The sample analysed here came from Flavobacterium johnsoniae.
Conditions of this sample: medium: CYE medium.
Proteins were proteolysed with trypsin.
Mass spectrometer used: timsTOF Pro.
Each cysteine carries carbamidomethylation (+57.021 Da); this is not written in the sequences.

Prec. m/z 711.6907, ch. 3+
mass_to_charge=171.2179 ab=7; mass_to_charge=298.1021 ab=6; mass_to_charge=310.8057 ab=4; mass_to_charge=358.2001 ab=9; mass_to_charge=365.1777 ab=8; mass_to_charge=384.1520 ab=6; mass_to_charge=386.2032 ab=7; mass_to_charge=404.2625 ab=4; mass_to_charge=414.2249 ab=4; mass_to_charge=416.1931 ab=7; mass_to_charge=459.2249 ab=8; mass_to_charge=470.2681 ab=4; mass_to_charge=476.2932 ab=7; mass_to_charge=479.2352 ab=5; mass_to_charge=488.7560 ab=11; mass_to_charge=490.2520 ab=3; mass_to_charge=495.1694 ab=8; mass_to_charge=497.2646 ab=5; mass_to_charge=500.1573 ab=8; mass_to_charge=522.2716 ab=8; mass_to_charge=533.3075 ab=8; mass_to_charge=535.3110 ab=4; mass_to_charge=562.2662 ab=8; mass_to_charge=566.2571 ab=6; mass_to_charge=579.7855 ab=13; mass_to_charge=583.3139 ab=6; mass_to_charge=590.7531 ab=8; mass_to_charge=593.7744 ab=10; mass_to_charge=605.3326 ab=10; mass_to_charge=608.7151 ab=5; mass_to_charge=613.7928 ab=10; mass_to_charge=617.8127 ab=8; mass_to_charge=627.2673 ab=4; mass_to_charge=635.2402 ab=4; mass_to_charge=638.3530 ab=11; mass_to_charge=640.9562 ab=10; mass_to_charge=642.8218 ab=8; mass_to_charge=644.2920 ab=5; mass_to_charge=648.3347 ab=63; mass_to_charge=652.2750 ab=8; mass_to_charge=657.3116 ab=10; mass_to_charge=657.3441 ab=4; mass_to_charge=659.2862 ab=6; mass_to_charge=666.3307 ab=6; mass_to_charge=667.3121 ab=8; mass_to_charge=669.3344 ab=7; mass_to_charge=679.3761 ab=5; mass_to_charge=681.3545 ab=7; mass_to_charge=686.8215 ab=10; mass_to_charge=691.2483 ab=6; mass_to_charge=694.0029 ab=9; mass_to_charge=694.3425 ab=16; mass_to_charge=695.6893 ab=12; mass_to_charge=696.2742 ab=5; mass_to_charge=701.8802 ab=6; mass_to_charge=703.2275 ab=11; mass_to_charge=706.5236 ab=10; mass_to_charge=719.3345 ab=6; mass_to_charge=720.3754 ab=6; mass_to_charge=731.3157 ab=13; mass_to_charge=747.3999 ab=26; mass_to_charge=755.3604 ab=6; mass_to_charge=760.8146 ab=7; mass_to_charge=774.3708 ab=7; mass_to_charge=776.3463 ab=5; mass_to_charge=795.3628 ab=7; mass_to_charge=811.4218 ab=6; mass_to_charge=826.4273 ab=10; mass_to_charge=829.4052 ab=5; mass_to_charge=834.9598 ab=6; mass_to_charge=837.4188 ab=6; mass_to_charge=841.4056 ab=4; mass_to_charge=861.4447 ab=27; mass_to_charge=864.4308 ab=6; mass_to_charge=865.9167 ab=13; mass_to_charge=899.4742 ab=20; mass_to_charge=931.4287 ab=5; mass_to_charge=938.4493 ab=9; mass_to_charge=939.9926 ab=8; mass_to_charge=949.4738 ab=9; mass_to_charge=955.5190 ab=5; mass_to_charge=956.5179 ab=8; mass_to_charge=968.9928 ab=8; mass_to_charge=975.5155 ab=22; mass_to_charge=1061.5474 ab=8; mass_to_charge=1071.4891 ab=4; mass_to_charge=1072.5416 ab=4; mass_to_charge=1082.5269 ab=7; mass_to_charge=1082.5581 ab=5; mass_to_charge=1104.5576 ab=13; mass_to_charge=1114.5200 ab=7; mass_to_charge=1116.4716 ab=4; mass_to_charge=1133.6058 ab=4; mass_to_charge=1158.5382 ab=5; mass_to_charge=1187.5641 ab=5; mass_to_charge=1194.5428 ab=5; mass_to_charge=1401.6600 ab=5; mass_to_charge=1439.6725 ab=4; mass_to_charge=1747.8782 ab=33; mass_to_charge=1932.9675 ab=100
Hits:
1. SIGQEESKGIEIDVN[Deamidated]GSITR, probability 99%
PTMs: deamidation on N15
Formula: C88H149N25O36
Theoretical neutral mass: 2132.0597 Da
Precursor mass error: -4.4 ppm
Matched intensity: 35%
Cleavages seen: 10 of 19
Source protein: Iron complex outermembrane recepter protein (SAMN05444388_11214, A0A1M5TRN1)
Organism: Flavobacterium johnsoniae
Observed mass: 2132.050 Da
Order not fixed by the main ion series: S1-I2, G3-Q4, K8-I10, I12-D13, S17-R20
Ions assigned: y5 533.3075, y6 648.3347, y7 747.3999, y9 975.5155, y10 1104.5576, y13++ 701.8802, y16 1747.8782, y18 1932.9675, b4 386.2032, b6 644.2920, b7 731.3157, b11++ 579.7855, b16++ 829.4052, y16-NH3++ 865.9167, b6-NH3 627.2673, b8-H2O 841.4056